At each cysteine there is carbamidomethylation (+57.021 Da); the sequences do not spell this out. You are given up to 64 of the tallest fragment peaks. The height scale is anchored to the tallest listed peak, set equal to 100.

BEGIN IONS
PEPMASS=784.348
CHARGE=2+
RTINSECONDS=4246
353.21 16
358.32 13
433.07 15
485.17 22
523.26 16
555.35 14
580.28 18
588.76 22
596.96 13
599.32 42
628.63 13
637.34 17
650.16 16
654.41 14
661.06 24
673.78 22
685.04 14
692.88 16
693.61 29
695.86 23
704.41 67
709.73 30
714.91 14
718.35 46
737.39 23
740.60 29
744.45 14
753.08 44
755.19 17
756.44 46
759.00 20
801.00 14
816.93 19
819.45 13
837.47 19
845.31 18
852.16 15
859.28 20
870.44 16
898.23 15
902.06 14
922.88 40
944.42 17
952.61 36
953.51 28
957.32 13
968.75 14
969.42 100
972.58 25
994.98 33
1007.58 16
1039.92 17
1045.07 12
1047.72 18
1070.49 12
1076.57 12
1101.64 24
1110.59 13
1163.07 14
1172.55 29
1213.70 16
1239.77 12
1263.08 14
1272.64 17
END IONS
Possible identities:
1. KCYFPYLENGYN	confident, 99%
Mods: only the fixed ones; Chemical formula: C73H98N16O21S; Intensity explained: 20%; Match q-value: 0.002; Cleavage: one end was not made by the enzyme; Residues the ladder does not order: K1-F4, P5-Y6
Explained peaks: 353.21 is y3, 599.32 is b4, 718.35 is b11(2+), 859.28 is b6, 969.42 is y8, 972.58 is b7, 1101.64 is b8, 1272.64 is b10

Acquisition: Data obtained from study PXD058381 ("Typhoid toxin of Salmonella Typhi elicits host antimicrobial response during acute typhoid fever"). The sample was taken from Homo sapiens. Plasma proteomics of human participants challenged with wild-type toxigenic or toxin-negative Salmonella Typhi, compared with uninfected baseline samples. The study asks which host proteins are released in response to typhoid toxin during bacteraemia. Conditions of this sample: material: blood plasma, immunodepleted of 14 abundant proteins. Proteins were proteolysed with trypsin. Measured on LTQ Orbitrap Elite (CID). Low-resolution MS/MS; allow 0.5 m/z on fragment masses.